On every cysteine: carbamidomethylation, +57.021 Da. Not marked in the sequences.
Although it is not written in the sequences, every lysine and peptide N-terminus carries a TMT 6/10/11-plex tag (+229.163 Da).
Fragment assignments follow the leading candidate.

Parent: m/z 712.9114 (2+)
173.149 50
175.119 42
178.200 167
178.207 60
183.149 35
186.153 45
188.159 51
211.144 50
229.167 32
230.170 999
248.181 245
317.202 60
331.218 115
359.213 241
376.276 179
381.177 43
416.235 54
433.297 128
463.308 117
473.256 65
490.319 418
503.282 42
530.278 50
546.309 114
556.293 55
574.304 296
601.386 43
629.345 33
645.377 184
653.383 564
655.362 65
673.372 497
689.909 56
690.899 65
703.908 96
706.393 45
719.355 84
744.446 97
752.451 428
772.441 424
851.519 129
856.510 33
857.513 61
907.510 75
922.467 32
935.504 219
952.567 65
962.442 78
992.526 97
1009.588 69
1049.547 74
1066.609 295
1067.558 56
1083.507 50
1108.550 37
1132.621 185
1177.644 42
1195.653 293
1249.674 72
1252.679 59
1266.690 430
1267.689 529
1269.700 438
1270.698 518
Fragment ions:
* 376.276 = y_1 +K
* 433.297 = y_2 +G
* 490.319 = y_3 +G
* 653.383 = y_4 +Y
* 752.451 = y_5 +V
* 851.519 = y_6 +V
* 952.567 = y_7 +T
* 1009.588 = y_8 +G
* 1066.609 = y_9 +G
* 359.213 = b_1 +Q(deam)
* 416.235 = b_2 +G
* 473.256 = b_3 +G
* 574.304 = b_4 +T
* 673.372 = b_5 +V
* 772.441 = b_6 +V
* 935.504 = b_7 +Y
* 992.526 = b_8 +G
* 1049.547 = b_9 +G
* 556.293 = b_4-H2O
* 655.362 = b_5-H2O
* 331.218 = a_1
* 546.309 = a_4
* 645.377 = a_5
* 744.446 = a_6
* 907.510 = a_7
* 703.908 = precursor-H2O 2+
* 230.170 = intact tag
Proposed peptide: Q(deam)GGTVVYGGK (prob. 99%)
Molecular formula: C58[13C]8H107N13[15N]2O19
Monoisotopic mass: 1423.8077 Da
Cleavages seen: 9 of 9
Protein match: Alpha-aminoadipic semialdehyde dehydrogenase (Aldh7a1, Q9DBF1)

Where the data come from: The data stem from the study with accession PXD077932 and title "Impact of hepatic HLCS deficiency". The sample analysed here came from Mus musculus. Sample conditions: run type: fraction series; material: liver; genotype: Hlcs floxed; time: 24 h fasted; tmt mix: eGFP-injected control and iCre-injected Hlcs liver knockout; fraction: 13. The proteins underwent trypsin digestion. These are HCD spectra acquired on Orbitrap Fusion Lumos.